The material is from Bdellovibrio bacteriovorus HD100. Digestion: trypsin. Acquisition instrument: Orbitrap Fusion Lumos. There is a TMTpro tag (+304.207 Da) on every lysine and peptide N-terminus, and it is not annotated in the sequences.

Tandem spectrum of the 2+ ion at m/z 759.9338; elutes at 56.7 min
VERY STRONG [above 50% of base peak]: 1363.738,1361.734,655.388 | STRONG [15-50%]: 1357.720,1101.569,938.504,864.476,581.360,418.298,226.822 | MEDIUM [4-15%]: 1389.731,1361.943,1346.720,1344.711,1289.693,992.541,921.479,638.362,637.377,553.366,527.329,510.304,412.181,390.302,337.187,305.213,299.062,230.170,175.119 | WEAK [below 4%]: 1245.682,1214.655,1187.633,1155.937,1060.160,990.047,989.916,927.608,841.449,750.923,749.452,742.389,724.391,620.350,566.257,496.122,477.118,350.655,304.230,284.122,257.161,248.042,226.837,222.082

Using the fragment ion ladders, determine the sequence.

Neutral precursor mass: 1517.853 Da, from m/z 759.9338 at charge 2+.

y series | from C-terminus | start H2O + H+ (19.018):
y1 175.119: +156.101 = R
y? 527.329: +352.210 = a gap that this step does not resolve
y? 655.388: +128.059 = Q
y? 841.449: +186.061 = tentatively W, or A + D, or E + G, order unknown
y? 938.504: +97.055 = P
y? 1101.569: +163.065 = Y
Final y -> MH+: 417.29 = L/I with the terminal +304.21

For the b series, read from the N-terminus and start from a proton (1.007):
b1 418.298: +417.291 = L/I with the terminal +304.21
b2 581.360: +163.062 = Y
b4 749.452: +168.092 = tentatively A + P, order unknown
b5 864.476: +115.024 = D
b6 992.541: +128.065 = Q
b? 1245.682: +253.141 = tentatively P + R, order unknown
Remainder from the last b ion to MH+ minus water: 255.17 = tentatively R + V, order unknown

From b 749.452, y 841.449 and the neutral mass: 71.03 = A
From b 1245.682, y 175.119 and the neutral mass: 99.07 = V

These singly charged ions give only part of the sequence: LYPADQ(253.141 Da)VR. L is written for L/I.

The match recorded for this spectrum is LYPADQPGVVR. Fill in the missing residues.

Gap 253.141 -> PGV (253.143)
The whole peptide comes to 1517.853 Da, against 1517.853 measured.

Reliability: 0.99
Peak labels: 175.119: y(1); 257.161: y(2)-NH3; 284.122: int(PAD); 305.213: cleaved tag; 390.302: a(1); 412.181: int(PADQ); 418.298: b(1); 510.304: y(5)-NH3; 527.329: y(5); 553.366: a(2); 566.257: int(PADQPG); 581.360: b(2); 638.362: y(6)-NH3; 655.388: y(6); 749.452: b(4); 750.923: p-H2O(2+); 841.449: y(8); 864.476: b(5); 921.479: y(9)-NH3; 938.504: y(9); 992.541: b(6); 1101.569: y(10); 1245.682: b(9)